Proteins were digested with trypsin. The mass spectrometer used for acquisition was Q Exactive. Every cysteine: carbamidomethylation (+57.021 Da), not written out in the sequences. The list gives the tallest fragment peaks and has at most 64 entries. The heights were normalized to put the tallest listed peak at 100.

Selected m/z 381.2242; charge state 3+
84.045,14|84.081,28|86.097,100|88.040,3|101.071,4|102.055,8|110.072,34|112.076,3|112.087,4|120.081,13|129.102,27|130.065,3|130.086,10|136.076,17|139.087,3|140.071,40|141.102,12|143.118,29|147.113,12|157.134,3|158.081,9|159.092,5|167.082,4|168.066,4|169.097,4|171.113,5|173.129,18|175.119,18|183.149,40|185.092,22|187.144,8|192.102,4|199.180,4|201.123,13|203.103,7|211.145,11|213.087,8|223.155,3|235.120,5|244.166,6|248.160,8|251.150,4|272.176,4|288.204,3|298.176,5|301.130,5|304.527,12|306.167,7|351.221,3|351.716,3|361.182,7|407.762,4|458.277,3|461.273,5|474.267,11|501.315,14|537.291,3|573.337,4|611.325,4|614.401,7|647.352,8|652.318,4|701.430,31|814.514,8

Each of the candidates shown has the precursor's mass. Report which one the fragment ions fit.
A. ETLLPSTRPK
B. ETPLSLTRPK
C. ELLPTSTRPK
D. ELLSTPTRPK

Result: B, ETPLSLTRPK. Matched b and y ion counts: 3 for A, 8 for B, 3 for C and 3 for D.

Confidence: 99%
Explained peaks: 86.10 immonium L/I | 701.43 y6 | 84.08 immonium K-NH3 | 129.10 y1-H2O | 501.32 y4 | 84.05 immonium E-H2O | 304.53 y8+++ | 147.11 y1 | 130.09 y1-NH3 | 213.09 b2-H2O | 102.06 a1 | 814.51 y7 | 203.10 a2 | 614.40 y5 | 244.17 y2 | 298.18 internal PLS | 407.76 y7++ | 112.09 immonium R-NH3 | 272.18 y7+++ | 351.22 y6++